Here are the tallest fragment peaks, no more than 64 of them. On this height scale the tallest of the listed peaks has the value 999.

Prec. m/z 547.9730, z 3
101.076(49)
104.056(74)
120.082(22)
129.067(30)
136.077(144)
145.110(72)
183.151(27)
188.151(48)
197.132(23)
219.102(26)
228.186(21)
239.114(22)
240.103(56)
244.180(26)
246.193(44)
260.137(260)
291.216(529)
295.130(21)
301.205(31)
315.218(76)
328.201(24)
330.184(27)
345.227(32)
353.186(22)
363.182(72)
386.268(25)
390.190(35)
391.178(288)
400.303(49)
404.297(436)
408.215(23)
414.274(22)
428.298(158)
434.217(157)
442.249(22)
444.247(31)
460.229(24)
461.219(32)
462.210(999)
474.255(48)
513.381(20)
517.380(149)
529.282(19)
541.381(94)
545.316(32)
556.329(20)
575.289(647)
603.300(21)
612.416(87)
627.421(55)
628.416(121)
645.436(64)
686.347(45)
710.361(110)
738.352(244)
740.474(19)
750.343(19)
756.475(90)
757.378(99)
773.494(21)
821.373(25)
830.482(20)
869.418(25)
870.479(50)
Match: (+144.10)-DMALYMQQLLK(+144.10) (99%)
Modifications: an iTRAQ 4-plex tag on the N-terminus and an iTRAQ 4-plex tag on K11
Precursor mass error: +6.0 ppm
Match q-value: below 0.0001
Source protein: Chaperone protein HtpG (htpG, B5EQZ5)
Organism: Acidithiobacillus ferrooxidans
Observed mass: 1640.897 Da
Stretches of unproven order: none
Peaks accounted for:
  136.077 imm Y
  260.137 b1
  291.216 y1
  363.182 a2
  391.178 b2
  404.297 y2
  434.217 a3
  462.210 b3
  517.380 y3
  575.289 b4
  628.416 y4-NH3
  645.436 y4
  710.361 a5
  738.352 b5
  756.475 y5-NH3
  773.494 y5
  869.418 b6

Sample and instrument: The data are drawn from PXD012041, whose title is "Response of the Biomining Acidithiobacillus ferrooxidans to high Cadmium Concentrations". Organism(s): Acidithiobacillus ferrooxidans ATCC 53993. Recorded for this sample: strain: ATCC 53993; material: cells; itraq mix: control (114), adapted to 100 mM CdSO4 (115), 60 min shock in 75 mM CdSO4 (116). Digestion was done with trypsin. These spectra were measured on TripleTOF 5600.